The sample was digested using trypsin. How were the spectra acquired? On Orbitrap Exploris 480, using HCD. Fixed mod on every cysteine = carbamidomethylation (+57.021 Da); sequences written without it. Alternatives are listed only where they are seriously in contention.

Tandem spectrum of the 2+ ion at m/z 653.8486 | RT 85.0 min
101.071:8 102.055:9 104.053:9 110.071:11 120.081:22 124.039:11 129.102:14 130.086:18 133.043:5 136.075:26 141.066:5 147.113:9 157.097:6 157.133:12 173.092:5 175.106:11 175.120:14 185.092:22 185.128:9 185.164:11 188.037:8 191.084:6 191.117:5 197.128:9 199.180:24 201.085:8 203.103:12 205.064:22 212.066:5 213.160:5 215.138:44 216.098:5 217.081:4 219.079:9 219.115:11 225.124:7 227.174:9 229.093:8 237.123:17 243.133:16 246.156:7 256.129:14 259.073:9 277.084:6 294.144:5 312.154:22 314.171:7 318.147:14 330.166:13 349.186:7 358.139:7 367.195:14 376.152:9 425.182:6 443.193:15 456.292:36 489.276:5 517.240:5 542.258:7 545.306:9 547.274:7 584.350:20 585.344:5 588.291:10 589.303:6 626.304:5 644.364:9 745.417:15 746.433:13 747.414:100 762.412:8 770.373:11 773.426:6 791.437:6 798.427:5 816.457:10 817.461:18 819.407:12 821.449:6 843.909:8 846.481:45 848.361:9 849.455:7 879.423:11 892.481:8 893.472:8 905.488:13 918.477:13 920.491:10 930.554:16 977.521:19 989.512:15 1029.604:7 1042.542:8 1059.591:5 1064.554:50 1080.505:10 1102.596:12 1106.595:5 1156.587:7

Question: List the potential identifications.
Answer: ELSMVYQPIAR
Match probability: 0.99

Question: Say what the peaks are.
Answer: 101.071 immonium Q, 102.055 a1, 104.053 immonium M, 136.075 immonium Y, 175.120 y1, 215.138 a2, 225.124 b2-H2O, 243.133 b2, 246.156 y2, 312.154 b3-H2O, 318.147 int SMV, 330.166 b3, 443.193 b4-H2O, 456.292 y4, 542.258 b5-H2O, 584.350 y5, 747.414 y6, 846.481 y7, 977.521 y8, 1064.554 y9
Likely co-fragmented peptide: TTAFGYYNHNFVGLAER/3 at m/z 653.98, with 203.103 b2, 545.306 y5, 791.437 y7, 905.488 y8, 1042.542 y9, 1156.587 y10